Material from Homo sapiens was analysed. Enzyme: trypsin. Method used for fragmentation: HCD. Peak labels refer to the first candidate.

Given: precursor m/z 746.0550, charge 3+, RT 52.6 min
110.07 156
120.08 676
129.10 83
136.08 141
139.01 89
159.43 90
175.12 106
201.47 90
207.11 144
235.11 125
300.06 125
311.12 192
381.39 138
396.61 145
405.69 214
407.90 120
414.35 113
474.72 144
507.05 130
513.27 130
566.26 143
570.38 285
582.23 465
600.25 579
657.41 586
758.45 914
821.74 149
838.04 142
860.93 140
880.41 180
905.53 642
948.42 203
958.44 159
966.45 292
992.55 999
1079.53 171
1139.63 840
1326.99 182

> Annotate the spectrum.
ion	m/z
y9	992.55
y7	758.45
y10	1139.63
imm(F)	120.08
y8	905.53
y6	657.41
b5	600.25
b5-H2O	582.23
b9-H2O	966.45
y5	570.38
b7(2+)	405.69
b2	311.12
b10-H2O	1079.53
imm(H)	110.07
int(FS-CO)	207.11
int(FS)	235.11
y1	175.12

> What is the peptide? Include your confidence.
(ac)-MHSTTPISSLFSFTSPAVKR (near certain)

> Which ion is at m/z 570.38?
m/z 570.38 is due to y5, that is, the last 5 residues (PAVKR), charge 1+.

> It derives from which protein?
Mothers against decapentaplegic homolog 9 (SMAD9, O15198), residues 1 to 20.

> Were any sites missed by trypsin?
Missed cleavage count: 1; located after K19.

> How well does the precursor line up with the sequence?
m/z (calc) = 746.0525; error = +3.3 ppm.